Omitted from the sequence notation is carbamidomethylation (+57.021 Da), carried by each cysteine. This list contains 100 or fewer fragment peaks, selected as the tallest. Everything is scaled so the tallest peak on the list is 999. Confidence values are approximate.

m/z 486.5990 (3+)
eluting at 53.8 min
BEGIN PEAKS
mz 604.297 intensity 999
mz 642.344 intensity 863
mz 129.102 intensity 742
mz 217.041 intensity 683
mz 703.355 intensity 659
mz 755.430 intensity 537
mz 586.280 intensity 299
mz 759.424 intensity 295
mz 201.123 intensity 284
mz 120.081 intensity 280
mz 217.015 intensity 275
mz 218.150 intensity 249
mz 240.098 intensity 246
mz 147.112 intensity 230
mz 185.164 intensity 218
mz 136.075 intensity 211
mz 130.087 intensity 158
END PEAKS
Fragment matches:
y1	147.112
y2	218.150
y5	604.297
y6	703.355
b6	642.344
b7	755.430
y1-H2O	129.102
y1-NH3	130.087
y2-NH3	201.123
y5-H2O	586.280
Candidate sequences:
1. LKDIGDIVEQEAK	0.90
Mods: none; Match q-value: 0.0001; Residues the ladder does not order: L1-D6, E9-E11

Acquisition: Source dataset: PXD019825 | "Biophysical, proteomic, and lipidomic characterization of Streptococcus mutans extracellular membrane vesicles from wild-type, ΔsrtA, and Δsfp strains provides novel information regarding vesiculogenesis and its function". The sample was obtained from Streptococcus mutans serotype C. The sample: material: cytoplasmic membrane; medium: Terleckyj defined medium; genotype: sfp deletion. The enzyme used for digestion was trypsin. Instrument: Q Exactive HF.